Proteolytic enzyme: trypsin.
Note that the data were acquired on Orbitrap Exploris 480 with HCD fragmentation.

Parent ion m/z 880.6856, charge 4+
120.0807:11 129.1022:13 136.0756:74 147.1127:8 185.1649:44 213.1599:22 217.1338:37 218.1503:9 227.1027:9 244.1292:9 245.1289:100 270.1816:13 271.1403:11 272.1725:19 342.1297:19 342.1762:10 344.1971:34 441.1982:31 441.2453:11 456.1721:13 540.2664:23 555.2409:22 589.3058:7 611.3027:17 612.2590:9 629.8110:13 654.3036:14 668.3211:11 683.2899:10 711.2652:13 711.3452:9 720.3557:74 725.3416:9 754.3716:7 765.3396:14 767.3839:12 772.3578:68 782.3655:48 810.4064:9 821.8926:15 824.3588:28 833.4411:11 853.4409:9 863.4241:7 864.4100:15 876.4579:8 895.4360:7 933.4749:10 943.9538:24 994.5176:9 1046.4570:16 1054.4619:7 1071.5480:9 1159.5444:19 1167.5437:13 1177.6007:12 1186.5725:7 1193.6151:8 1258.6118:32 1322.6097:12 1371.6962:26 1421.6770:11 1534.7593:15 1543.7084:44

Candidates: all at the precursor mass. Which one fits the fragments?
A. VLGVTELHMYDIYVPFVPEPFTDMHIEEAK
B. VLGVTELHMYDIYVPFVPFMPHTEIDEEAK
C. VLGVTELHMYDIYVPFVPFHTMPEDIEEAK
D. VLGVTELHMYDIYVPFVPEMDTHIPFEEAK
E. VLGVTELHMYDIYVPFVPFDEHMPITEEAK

Option D, VLGVTELHMYDIYVPFVPEMDTHIPFEEAK. Totals of matched b and y ions: 13 for A, 13 for B, 13 for C, 16 for D and 13 for E.

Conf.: very high
Labelled peaks:
| m/z | ion |
|---|---|
| 147.11 | y1 |
| 218.15 | y2 |
| 720.36 | y6 |
| 833.44 | y7 |
| 1071.55 | y9 |
| 1186.57 | y10 |
| 1543.71 | y13 |
| 772.36 | y13++ |
| 821.89 | y14++ |
| 943.95 | y16++ |
| 213.16 | b2 |
| 270.18 | b3 |
| 1258.61 | b11 |
| 629.81 | b11++ |
| 1371.70 | b12 |
| 1534.76 | b13 |
| 129.10 | y1-H2O |
| 185.16 | a2 |
| 217.13 | internal-PF-CO |
| 227.10 | internal-PE |
| 245.13 | internal-PF |
| 344.20 | internal-VPF |
| 555.24 | internal-YDIY |
| 120.08 | immonium F |
| 136.08 | immonium Y |